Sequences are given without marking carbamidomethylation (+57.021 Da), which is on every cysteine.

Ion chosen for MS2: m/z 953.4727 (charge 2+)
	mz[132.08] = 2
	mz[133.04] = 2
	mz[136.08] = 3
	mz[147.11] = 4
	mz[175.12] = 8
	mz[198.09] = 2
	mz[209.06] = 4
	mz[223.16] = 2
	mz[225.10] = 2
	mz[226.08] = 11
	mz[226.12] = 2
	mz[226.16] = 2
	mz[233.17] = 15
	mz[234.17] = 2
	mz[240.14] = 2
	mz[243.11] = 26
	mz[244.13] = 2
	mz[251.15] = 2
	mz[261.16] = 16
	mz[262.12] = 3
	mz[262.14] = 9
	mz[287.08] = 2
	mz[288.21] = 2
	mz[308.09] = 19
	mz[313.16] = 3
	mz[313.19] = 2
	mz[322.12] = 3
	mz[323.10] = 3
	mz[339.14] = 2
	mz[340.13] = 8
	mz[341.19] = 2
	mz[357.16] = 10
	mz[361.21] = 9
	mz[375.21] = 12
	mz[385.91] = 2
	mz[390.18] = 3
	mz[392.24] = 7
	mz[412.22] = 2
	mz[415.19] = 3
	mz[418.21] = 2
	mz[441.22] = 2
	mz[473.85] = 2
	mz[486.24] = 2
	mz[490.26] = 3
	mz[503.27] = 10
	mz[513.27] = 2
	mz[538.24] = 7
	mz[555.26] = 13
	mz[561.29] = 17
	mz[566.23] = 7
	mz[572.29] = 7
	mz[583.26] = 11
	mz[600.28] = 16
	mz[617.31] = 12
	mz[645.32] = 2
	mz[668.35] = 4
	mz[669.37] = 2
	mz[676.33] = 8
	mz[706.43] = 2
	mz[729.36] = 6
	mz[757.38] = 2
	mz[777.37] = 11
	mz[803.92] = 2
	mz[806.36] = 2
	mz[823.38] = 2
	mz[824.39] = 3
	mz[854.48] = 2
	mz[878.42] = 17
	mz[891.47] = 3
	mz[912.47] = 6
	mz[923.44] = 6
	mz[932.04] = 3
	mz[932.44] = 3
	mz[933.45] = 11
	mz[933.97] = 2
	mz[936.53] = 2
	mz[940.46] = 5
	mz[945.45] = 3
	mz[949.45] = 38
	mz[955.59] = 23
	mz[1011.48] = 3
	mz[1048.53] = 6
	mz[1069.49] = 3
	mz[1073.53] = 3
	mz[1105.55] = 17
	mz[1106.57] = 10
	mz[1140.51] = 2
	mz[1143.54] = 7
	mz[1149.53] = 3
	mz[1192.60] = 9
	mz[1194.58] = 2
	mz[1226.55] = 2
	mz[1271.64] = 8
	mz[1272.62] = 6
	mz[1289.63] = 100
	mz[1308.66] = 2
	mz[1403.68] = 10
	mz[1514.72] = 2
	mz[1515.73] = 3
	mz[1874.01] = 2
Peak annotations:
| m/z | ion |
|---|---|
| 147.11 | y(1) |
| 262.14 | y(2) |
| 361.21 | y(3) |
| 490.26 | y(4) |
| 561.29 | y(5) |
| 676.33 | y(6) |
| 777.37 | y(7) |
| 878.42 | y(8) |
| 949.45 | y(9) |
| 1048.53 | y(10) |
| 1105.55 | y(11) |
| 1289.63 | y(13) |
| 645.32 | y(13)++ |
| 1403.68 | y(14) |
| 823.38 | y(16)++ |
| 261.16 | b(2) |
| 375.21 | b(3) |
| 503.27 | b(4) |
| 617.31 | b(5) |
| 244.13 | y(2)-H2O |
| 932.44 | y(9)-NH3 |
| 1271.64 | y(13)-H2O |
| 1272.62 | y(13)-NH3 |
| 1514.72 | y(15)-NH3 |
| 757.38 | y(15)-H2O++ |
| 486.24 | b(4)-NH3 |
| 600.28 | b(5)-NH3 |
| 940.46 | b(9)-NH3 |
| 233.17 | a(2) |
| 243.11 | internal NQ |
| 262.12 | internal FN |
| 357.16 | internal NQN |
| 390.18 | internal FNQ |
| 412.22 | internal PSGVA |
| 234.17 | a(2) isotope |
| 1515.73 | y(15)-NH3 isotope |
Potential peptides:
#1 LFNQNPSGVATTDAEVDK (99%)
Molecular formula: C81H128N22O31
Calculated mass: 1904.9116 Da
Error: +10.1 ppm
Bond coverage: 15 of 17
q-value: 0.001
Protein: Putative salivary protein (8037993, Q4PN05)
Residues: 37-54
Taxon: Ixodes scapularis
Precursor neutral mass: 1904.931 Da
Order not shown by the fragments: L1-F2, P6-S7

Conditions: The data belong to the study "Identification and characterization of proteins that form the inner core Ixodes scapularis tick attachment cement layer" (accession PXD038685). The study covers Ixodes scapularis and Oryctolagus cuniculus. The study identifies proteins forming the inner core layer of Ixodes scapularis attachment cement, aiming to find targets whose disruption would prevent tick feeding. Cement was isolated by laser-capture microdissection from cryosections of rabbit skin biopsies at sites where adult female ticks had been attached for 6 h or 24 h, and proteins were identified by LC-MS/MS, with unfed tick mouthparts used for comparison. Sample details: extract: urea protein extract, trypsin digest. The enzyme used for digestion was trypsin. Note that the instrument was Q Exactive HF.